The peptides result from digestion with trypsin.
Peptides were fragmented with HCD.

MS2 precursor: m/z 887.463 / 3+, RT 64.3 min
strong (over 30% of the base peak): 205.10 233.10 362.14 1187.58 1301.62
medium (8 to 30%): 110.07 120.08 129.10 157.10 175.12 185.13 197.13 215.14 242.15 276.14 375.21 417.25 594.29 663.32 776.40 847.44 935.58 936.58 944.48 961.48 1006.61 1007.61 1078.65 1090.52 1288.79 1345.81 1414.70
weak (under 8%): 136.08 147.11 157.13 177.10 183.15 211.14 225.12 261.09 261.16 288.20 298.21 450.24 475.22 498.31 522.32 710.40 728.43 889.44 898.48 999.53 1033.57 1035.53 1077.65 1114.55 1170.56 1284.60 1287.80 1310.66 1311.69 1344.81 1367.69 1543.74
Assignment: GFAMSTPSIGVISTYLHTSPQPGVGR
ID confidence: 90%
Molecular formula: C118H186N32O36S | Theoretical neutral mass: 2659.3428 Da | Intensity explained: 16% | Bonds covered: 8 of 25 | Observed mass: 2659.367 Da | Stretches of unproven order: G1-F2, M4-T6, P7-T14, Y15-L16, T18-S19, P20-G25
Peaks accounted for: y(1) 175.12, y(7) 710.40, y(9) 898.48, y(10) 1035.53, y(12) 1311.69, y(20)(2+) 1033.57, b(2) 205.10, b(3) 276.14, a(2) 177.10, imm. H 110.07, imm. F 120.08, imm. Y 136.08